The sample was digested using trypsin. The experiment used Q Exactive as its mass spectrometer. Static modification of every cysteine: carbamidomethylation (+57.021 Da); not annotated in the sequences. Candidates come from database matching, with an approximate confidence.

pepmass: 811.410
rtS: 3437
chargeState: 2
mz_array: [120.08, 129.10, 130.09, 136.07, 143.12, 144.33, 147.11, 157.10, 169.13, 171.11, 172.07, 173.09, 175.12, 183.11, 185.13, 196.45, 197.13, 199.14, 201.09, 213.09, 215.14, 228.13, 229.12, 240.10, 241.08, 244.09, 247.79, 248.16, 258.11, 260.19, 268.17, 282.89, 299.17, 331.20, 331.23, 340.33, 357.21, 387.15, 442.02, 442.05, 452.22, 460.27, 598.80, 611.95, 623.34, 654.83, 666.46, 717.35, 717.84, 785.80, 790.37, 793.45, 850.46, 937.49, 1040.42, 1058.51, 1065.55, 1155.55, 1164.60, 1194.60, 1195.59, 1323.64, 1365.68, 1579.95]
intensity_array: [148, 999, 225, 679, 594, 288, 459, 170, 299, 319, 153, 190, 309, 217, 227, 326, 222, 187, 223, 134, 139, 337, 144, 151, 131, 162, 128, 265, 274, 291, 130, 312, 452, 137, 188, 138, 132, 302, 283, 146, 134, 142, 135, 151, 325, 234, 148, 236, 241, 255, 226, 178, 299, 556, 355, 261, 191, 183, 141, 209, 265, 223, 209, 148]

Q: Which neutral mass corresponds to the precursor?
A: The neutral mass is 1620.805 Da, from (m/z − 1.00728) × 2.

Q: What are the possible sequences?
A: AVQEEQSGAVYEAIK [very high]

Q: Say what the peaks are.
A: 147.11 is y(1) +K, 260.19 is y(2) +I, 331.23 is y(3) +A, 460.27 is y(4) +E, 623.34 is y(5) +Y, 793.45 is y(7) +AV, 850.46 is y(8) +G, 937.49 is y(9) +S, 1065.55 is y(10) +Q, 1194.60 is y(11) +E, 1323.64 is y(12) +E, 171.11 is b(2) +AV, 299.17 is b(3) +Q, 129.10 is y(1)-H2O, 130.09 is y(1)-NH3, 717.35 is y(13)-H2O^2+, 717.84 is y(13)-NH3^2+, 143.12 is a(2), 228.13 is internal GAV, 387.15 is internal QEE, 136.07 is Y immonium, 1195.59 is y(11) iso1

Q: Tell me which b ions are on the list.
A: b2 and b3.

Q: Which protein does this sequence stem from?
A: F-box only protein (FBXO9, A0A671YQ51), residues 78 to 92.

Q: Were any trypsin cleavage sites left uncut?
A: None.